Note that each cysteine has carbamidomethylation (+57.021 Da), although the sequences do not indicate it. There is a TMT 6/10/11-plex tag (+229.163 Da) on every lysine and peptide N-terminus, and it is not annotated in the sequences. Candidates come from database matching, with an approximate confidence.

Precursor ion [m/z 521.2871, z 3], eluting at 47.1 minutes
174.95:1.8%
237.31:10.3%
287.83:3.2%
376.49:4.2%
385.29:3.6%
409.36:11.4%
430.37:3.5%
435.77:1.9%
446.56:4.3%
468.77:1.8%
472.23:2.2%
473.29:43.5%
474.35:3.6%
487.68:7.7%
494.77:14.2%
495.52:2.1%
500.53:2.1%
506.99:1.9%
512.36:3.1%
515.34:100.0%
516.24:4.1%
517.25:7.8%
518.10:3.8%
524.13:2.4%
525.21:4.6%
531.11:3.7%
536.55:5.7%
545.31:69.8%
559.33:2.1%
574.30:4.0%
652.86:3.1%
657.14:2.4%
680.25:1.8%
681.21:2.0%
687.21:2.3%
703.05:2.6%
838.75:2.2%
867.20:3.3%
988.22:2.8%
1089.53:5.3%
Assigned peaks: 473.29 (y2), 237.31 (y2^2+), 574.30 (y3), 287.83 (y3^2+), 409.36 (y5^2+), 559.33 (b3), 687.21 (b4), 494.77 (b7^2+), 1089.53 (b8), 545.31 (b8^2+), 515.34 (precursor-H2O^3+), 474.35 (y2 M+1)
Plausible peptides:
#1 SLEQGDETPK: 0.99
PTMs: only the fixed ones | Theoretical neutral mass: 1560.8401 Da | Precursor mass error: -0.4 ppm | Matched intensity: 74% | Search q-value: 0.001 | From protein: Protein PRRC2A (Prrc2a, Q7TSC1) | Observed mass: 1560.839 Da | Order taken from the database: S1-E3, D6-E7, P9-K10

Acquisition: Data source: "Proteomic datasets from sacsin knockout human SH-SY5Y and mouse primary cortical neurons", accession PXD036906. The sample comes from Mus musculus. Digestion: trypsin. The fragments were produced by CID. Fragments were measured at unit resolution, so match them within 0.5 m/z.